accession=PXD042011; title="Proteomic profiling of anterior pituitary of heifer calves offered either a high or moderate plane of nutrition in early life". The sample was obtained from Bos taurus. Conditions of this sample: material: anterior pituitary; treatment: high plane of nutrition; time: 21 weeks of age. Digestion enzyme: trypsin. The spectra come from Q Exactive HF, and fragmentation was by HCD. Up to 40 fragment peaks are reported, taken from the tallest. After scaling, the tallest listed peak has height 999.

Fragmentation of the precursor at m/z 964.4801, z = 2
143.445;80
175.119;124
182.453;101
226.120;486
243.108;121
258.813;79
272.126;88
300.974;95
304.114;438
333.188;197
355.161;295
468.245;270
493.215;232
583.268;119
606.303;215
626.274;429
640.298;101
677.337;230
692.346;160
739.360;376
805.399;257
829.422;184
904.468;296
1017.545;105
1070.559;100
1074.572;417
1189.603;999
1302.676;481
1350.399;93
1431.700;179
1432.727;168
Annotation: y(11) = 1189.60, internal-PQ = 226.12, y(12) = 1302.68, b(6) = 626.27, y(10) = 1074.57, b(7) = 739.36, y(8) = 904.47, internal-PQE = 355.16, internal-PQEL = 468.25, y(7) = 805.40, y(4) = 493.22, y(6) = 677.34, y(5) = 606.30, y(3) = 333.19, y(13) = 1431.70, y(1) = 175.12, internal-PQELN(+0.98) = 583.27, y(9) = 1017.55, b(3) = 272.13
Ranking: {"VGDPQELN(+0.98)GIVQALC(+57.02)GTR": "99%"}
Modified residues: deamidation on N8 and carbamidomethylation on C15 | Formula: C80H134N24O29S | Calculated mass: 1926.9469 Da | Precursor error: -0.7 ppm | Bonds covered: 13 of 17 | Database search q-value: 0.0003 | Protein match: Fatty acid synthase (FASN, Q71SP7) | Position in protein: 299-316 | Residues the ladder does not order: V1-D3, P4-Q5, G16-T17